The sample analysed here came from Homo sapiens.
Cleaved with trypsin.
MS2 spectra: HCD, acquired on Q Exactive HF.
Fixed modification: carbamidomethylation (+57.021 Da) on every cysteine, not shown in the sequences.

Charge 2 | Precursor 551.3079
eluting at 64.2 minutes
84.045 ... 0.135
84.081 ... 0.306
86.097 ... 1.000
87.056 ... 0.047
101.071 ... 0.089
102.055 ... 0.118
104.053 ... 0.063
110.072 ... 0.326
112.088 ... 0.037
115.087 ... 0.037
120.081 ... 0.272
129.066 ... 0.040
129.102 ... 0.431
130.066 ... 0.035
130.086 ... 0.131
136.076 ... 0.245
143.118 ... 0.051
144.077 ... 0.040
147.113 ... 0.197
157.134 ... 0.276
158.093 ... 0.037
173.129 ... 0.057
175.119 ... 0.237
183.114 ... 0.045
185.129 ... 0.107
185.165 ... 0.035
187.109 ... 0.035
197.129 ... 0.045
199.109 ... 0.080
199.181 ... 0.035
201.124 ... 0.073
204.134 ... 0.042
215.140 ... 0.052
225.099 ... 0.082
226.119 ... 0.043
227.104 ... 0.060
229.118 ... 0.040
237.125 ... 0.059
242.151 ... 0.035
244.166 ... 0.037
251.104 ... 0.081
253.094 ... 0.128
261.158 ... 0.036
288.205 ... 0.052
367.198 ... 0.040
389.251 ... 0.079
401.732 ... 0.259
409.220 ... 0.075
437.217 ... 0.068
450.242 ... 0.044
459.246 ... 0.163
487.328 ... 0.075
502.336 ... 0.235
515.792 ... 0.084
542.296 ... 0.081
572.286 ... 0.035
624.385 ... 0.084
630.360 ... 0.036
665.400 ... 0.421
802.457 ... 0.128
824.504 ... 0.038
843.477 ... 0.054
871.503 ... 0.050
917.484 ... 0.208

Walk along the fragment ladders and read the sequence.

Charge 2+ and m/z 551.3079 put the neutral mass of the precursor at 1100.601 Da.

Take water plus a proton (19.018) as the start and read the y series from the C-terminus:
y1 175.119: +156.101 = R
y2 288.205: +113.086 = L/I
y3 389.251: +101.046 = T
y4 502.336: +113.085 = L/I
y5 665.400: +163.064 = Y
y6 802.457: +137.057 = H
y7 917.484: +115.027 = D
Subtract the last y ion from the whole peptide (MH+): 184.12 = a gap that fits A + L/I (order open)

b series from the N-terminal end, starting value H+ (1.007):
b2 185.129: +184.122 = a gap that fits A + L/I (order open)
b4 437.217: +252.088 = a gap that fits D + H (order open)

The steps fix [184.122]DHYLTLR, where a mass stands for residues that they leave open. Any L could be I.

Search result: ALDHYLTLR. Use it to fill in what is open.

The gap of 184.122 is AL, calculated 184.121.
Total: 1100.598 Da calculated, 1100.601 Da from the precursor.

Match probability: 99%
Annotation: 86.097 imm. L/I, 665.400 y_5, 110.072 imm. H, 157.134 a_2, 401.732 y_6(2+), 136.076 imm. Y, 175.119 y_1, 502.336 y_4, 917.484 y_7, 459.246 y_7(2+), 802.457 y_6, 253.094 int DH, 185.129 b_2, 515.792 y_8(2+), 225.099 int DH-28, 542.296 prec-18(2+), 389.251 y_3, 409.220 a_4, 201.124 int LD-28, 437.217 b_4, 288.205 y_2, 215.140 int LT, 197.129 int LT-18, 450.242 y_7-18(2+), 229.118 int LD, 112.088 imm. R-17, 158.093 y_1-17